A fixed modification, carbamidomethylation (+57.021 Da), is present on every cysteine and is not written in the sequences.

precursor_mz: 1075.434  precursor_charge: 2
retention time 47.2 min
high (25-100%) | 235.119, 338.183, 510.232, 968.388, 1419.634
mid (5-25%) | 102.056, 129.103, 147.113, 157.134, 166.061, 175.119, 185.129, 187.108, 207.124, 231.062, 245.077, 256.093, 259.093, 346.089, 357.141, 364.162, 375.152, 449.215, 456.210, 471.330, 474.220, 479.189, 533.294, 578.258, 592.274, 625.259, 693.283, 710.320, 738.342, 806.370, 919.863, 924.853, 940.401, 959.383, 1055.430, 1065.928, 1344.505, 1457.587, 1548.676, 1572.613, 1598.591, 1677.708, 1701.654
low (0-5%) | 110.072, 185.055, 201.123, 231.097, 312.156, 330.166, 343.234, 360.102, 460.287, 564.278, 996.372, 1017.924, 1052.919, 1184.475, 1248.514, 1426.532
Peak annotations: 102.056 = Imm-E, 110.072 = Imm-H, 175.119 = y1, 187.108 = a2, 207.124 = int PH-CO, 235.119 = int PH, 245.077 = int ED, 312.156 = b3, 338.183 = y2, 364.162 = int PHE, 449.215 = b4, 479.189 = int PHED, 510.232 = y4, 578.258 = b5, 592.274 = int PHEDI, 625.259 = y5, 693.283 = b6, 738.342 = y6, 806.370 = b7, 919.863 = y15^2+, 940.401 = y8, 959.383 = y16-H2O^2+, 968.388 = y16^2+, 1017.924 = y17^2+, 1055.430 = y9, 1184.475 = y10, 1344.505 = y11, 1457.587 = y12, 1572.613 = y13, 1701.654 = y14
Match: N[Deamidated]VPHEDICEDSDIDGDYR (very strong)
Modified residues: deamidation on N1
Molecular formula: C87H128N24O38S
Calculated mass: 2148.8542 Da
Intensity explained: 66%
Protein match: Importin subunit alpha-3 (KPNA4, O00629)
Species: Homo sapiens
Observed mass: 2148.853 Da
Residues whose order the peaks leave open: S11-D12, G15-D16

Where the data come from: Sample species: Homo sapiens. Protease used: trypsin. MS/MS fragmentation: HCD.